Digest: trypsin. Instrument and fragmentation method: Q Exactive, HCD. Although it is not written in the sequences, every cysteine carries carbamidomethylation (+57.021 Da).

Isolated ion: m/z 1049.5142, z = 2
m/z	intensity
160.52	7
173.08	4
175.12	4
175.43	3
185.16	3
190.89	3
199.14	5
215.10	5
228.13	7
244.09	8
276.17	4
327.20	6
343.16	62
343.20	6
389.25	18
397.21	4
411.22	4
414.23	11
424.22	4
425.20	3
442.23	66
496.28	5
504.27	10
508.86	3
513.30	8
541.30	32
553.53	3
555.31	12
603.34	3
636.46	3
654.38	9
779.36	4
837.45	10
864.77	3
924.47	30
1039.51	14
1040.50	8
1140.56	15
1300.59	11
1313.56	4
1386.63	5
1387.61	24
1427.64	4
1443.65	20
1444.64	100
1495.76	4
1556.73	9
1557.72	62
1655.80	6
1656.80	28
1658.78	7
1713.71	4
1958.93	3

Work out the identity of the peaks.
1444.64 → y13
442.23 → b4
343.16 → b3
1557.72 → y14
541.30 → b5
924.47 → y8
1656.80 → y15
1387.61 → y12
389.25 → y3
1140.56 → y10
1039.51 → y9
414.23 → a4
1300.59 → y11
504.27 → y4
837.45 → y7
654.38 → b6
244.09 → internal-DQ
1040.50 → prec-H2O²⁺
513.30 → a5
228.13 → internal-QV
327.20 → internal-QVV
215.10 → b2
199.14 → internal-VV
779.36 → y14²⁺
175.12 → y1
424.22 → b4-H2O
276.17 → y2
425.20 → b4-NH3
603.34 → y5

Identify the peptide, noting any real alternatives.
{"VDQVVIGSCTN[+0.9840]SSFVDLTR": "firm"}

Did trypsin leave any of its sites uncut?
It has none.